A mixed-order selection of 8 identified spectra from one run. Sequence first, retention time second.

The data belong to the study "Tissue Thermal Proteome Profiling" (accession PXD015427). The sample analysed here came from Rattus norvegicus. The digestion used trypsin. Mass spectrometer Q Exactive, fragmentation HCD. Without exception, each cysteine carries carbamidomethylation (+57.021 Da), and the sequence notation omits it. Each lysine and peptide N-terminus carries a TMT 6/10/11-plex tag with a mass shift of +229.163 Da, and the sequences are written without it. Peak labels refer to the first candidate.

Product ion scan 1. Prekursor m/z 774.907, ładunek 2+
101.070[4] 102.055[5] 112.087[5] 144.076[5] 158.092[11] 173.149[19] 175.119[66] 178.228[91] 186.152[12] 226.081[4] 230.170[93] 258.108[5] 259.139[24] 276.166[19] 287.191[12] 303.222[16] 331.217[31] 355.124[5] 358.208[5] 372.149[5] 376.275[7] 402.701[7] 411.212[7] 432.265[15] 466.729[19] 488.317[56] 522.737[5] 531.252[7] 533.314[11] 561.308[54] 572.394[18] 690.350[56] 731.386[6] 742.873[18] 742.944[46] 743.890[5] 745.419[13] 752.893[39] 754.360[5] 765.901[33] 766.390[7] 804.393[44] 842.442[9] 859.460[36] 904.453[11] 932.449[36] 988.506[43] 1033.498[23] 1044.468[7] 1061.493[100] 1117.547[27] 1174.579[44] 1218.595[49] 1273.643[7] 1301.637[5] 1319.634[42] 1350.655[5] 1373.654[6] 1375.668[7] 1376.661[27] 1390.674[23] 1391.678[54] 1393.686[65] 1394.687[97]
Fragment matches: y1 +R 175.12 | y2 +T 276.17 | y4 +LV 488.32 | y6 +QE 745.42 | y7 +N 859.46 | y8 +E 988.51 | y9 +E 1117.55 | y10 +T 1218.60 | b1 +T 331.22 | b2 +T 432.27 | b3 +E 561.31 | b4 +E 690.35 | b5 +N 804.39 | b6 +Q 932.45 | b7 +E 1061.49 | b8 +L 1174.58 | b9 +V 1273.64 | y1-NH3 158.09 | y2-NH3 259.14 | y3-NH3 358.21 | y7-NH3 842.44 | b7-NH3 1044.47 | a1 303.22 | a3 533.31 | a6 904.45 | a7 1033.50 | p-H2O(2+) 765.90 | p-NH3(2+) 766.39 | QE internal 258.11 | ENQ internal 372.15 | imm(Q) 101.07 | imm(E) 102.06 | imm(R-NH3) 112.09 | tag ion 230.17
Proposed peptide: TTEENQELVTR
Chance of being right: 0.99
Elution time: 23.1 minutes

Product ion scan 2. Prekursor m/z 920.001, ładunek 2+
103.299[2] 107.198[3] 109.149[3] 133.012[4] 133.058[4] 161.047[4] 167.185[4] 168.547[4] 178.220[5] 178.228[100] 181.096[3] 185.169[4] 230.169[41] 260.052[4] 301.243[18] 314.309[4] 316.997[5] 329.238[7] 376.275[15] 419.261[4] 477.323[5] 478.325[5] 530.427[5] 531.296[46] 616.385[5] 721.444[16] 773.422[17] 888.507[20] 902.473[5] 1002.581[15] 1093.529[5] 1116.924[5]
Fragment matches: y1 +K 376.28 | y2 +T 477.32 | y4 +PF 721.44 | b1 +V 329.24 | b3 +SD 531.30 | b5 +IE 773.42 | y7-CH4SO 1002.58 | a1 301.24 | tag ion 230.17
Proposed peptide: VSDIEPTM(+15.99)PFTK
Chance of being right: 0.99
Elution time: 44.8 minutes

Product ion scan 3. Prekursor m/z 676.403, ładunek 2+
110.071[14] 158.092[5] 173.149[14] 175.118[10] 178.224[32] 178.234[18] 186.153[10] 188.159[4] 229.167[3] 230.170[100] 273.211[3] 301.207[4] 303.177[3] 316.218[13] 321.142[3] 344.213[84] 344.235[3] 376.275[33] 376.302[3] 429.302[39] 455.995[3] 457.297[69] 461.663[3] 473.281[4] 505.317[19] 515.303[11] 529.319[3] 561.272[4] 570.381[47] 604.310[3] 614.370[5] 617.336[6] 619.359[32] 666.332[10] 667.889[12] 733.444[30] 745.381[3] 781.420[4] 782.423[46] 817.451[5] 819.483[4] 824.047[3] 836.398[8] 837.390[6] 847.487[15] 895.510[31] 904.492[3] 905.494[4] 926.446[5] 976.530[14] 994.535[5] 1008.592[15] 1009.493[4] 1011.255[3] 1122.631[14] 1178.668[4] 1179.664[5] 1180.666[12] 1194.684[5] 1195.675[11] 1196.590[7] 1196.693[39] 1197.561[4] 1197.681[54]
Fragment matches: y1 +K 376.28 | y2 +E 505.32 | y3 +N 619.36 | y4 +Y 782.42 | y5 +I 895.51 | y6 +I 1008.59 | b1 +N 344.21 | b2 +I 457.30 | b3 +I 570.38 | b4 +Y 733.44 | b5 +N 847.49 | b6 +E 976.53 | a1 316.22 | a2 429.30 | p-NH3(2+) 667.89 | tag ion 230.17
Proposed peptide: NIIYNEK
Chance of being right: 0.99
Elution time: 34.4 minutes

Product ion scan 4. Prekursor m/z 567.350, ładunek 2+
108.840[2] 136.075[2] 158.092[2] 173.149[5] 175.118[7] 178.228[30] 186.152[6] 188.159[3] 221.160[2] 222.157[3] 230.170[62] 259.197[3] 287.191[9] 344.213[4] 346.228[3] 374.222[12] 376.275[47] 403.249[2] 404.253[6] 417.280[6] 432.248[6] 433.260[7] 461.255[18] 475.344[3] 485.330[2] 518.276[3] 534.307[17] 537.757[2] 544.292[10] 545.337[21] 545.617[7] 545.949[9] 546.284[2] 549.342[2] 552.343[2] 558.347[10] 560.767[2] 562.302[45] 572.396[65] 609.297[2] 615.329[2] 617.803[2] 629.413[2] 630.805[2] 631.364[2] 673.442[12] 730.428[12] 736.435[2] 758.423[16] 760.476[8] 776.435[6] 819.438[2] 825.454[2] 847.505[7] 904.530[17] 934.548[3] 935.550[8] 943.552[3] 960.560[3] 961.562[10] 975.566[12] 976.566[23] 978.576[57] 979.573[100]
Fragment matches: y1 +K 376.28 | y2 +V 475.34 | y3 +P 572.40 | y4 +T 673.44 | y5 +S 760.48 | y6 +S 847.51 | b1 +G 287.19 | b2 +S 374.22 | b3 +S 461.26 | b4 +T 562.30 | b6 +PV 758.42 | b4-H2O 544.29 | a1 259.20 | a2 346.23 | a3 433.26 | a4 534.31 | a6 730.43 | p-H2O(2+) 558.35 | tag ion 230.17
Proposed peptide: GSSTPVK
Chance of being right: 0.99
Elution time: 20.9 minutes

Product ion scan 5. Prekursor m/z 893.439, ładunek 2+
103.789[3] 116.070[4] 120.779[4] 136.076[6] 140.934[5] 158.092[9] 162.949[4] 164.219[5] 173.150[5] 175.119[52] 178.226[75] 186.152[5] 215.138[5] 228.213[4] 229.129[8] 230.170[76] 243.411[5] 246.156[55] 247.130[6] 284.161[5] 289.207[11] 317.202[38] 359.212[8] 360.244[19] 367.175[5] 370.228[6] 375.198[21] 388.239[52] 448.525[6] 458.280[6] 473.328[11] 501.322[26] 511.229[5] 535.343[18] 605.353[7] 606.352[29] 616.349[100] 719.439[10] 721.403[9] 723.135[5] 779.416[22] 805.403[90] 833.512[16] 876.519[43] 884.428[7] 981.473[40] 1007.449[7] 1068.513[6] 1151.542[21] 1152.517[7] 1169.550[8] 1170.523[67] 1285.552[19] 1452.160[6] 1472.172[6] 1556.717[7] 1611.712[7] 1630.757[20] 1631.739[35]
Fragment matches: y1 +R 175.12 | y2 +A 246.16 | y3 +E 375.20 | y7 805.40 | y10 +YSD 1170.52 | y11 +D 1285.55 | b1 +S 317.20 | b2 +A 388.24 | b3 +I 501.32 | b4 +D 616.35 | b5 +Y 779.42 | b7 +SD 981.47 | b8 +S 1068.51 | b9 +T 1169.55 | y1-NH3 158.09 | y2-NH3 229.13 | y10-H2O 1152.52 | b2-H2O 370.23 | b9-H2O 1151.54 | a1 289.21 | a2 360.24 | a3 473.33 | p-H2O(2+) 884.43 | TL internal 215.14 | imm(Y) 136.08 | tag ion 230.17
Proposed peptide: SAIDYSDSTLEEAR
Chance of being right: 0.99
Elution time: 34.6 minutes

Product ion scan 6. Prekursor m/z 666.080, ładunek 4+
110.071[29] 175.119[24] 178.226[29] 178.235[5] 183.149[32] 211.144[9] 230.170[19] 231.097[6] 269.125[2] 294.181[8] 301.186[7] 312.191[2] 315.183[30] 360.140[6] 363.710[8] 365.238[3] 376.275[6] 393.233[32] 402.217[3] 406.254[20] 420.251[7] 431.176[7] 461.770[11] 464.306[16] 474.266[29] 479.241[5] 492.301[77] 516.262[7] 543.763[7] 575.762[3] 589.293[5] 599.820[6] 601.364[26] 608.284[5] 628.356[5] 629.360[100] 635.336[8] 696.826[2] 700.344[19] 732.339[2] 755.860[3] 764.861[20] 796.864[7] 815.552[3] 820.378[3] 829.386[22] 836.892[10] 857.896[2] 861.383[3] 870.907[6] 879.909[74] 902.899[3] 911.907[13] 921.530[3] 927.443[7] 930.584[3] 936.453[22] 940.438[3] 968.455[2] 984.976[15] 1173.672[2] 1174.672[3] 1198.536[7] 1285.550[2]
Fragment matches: y1 +R 175.12 | y4 +GLE 474.27 | y5 +D 589.29 | y9(2+) 575.76 | y11(2+) +IE 696.83 | y12(2+) +A 732.34 | y13(2+) +E 796.86 | y14(2+) +E 861.38 | y15(2+) +T 911.91 | y16(2+) +L 968.46 | b1 +Y 393.23 | b2 +V 492.30 | b3 +H 629.36 | b3(2+) 315.18 | b4(2+) +P 363.71 | b5(2+) +L 420.25 | b8(2+) +TEE 599.82 | b9(2+) +A 635.34 | y9-CH4SO(2+) 543.76 | y12-CH4SO(2+) 700.34 | y13-CH4SO(2+) 764.86 | y14-CH4SO(2+) 829.39 | y15-CH4SO(2+) 879.91 | y15-H2O(2+) 902.90 | y16-CH4SO(2+) 936.45 | b6-H2O(2+) 461.77 | a1 365.24 | a2 464.31 | a3 601.36 | PL-CO internal 183.15 | PL internal 211.14 | TE internal 231.10 | PLT-H2O internal 294.18 | PLT internal 312.19 | TEE internal 360.14 | TEEA internal 431.18 | imm(H) 110.07 | tag ion 230.17
Proposed peptide: YVHPLTEEAIEEM(+15.99)ERDGLER
Chance of being right: 0.99
Elution time: 38.2 minutes

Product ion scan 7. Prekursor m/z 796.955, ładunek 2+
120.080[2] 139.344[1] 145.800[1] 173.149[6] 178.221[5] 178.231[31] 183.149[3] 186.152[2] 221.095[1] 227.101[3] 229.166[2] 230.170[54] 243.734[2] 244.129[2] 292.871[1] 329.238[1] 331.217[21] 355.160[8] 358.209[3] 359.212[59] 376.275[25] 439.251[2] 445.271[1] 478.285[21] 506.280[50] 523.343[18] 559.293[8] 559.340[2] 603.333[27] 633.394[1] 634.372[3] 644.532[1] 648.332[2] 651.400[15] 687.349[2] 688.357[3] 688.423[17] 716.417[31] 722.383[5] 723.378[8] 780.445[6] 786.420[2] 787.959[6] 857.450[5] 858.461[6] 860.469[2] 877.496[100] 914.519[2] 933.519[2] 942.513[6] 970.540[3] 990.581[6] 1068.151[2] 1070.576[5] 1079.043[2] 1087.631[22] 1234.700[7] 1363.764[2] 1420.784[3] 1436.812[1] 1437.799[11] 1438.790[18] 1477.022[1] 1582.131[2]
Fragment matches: y1 +K 376.28 | y2 +F 523.34 | y3 +Q 651.40 | y4 +E 780.45 | y5 +P 877.50 | y5(2+) 439.25 | y6 +I 990.58 | y7 +P 1087.63 | y8 +F 1234.70 | b1 +E 359.21 | b2 +F 506.28 | b3 +P 603.33 | b4 +I 716.42 | b6 +PE 942.51 | b7 +Q 1070.58 | y3-H2O 633.39 | y3-NH3 634.37 | y5-NH3 860.47 | a1 331.22 | a2 478.29 | a4 688.42 | a6 914.52 | PE internal 227.10 | PEQ internal 355.16 | FPI internal 358.21 | imm(F) 120.08 | tag ion 230.17
Proposed peptide: EFPIPEQFK
Chance of being right: 0.99
Likely also present: VDDQVAIVFK/2 at m/z 796.48, with b3 559.29 | b4 687.35 | b5 786.42 | b6 857.45 | b7 970.54
Elution time: 53.7 minutes

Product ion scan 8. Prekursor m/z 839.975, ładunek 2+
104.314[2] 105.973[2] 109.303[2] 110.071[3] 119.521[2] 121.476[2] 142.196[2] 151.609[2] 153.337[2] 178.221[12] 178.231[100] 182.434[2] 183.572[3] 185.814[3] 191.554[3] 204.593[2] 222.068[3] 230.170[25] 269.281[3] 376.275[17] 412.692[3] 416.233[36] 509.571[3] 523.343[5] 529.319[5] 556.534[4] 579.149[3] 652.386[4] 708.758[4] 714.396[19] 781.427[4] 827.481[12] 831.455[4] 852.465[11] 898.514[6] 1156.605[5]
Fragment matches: y1 +K 376.28 | y2 +F 523.34 | y3 +E 652.39 | y4 +E 781.43 | y5 +A 852.47 | b2 +AD 416.23 | b3 +I 529.32 | b5 +AN 714.40 | b6 +L 827.48 | b7 +A 898.51 | b9 +EE 1156.61 | p-NH3(2+) 831.46 | tag ion 230.17
Proposed peptide: ADIANLAEEFK
Chance of being right: 0.99
Elution time: 57.9 minutes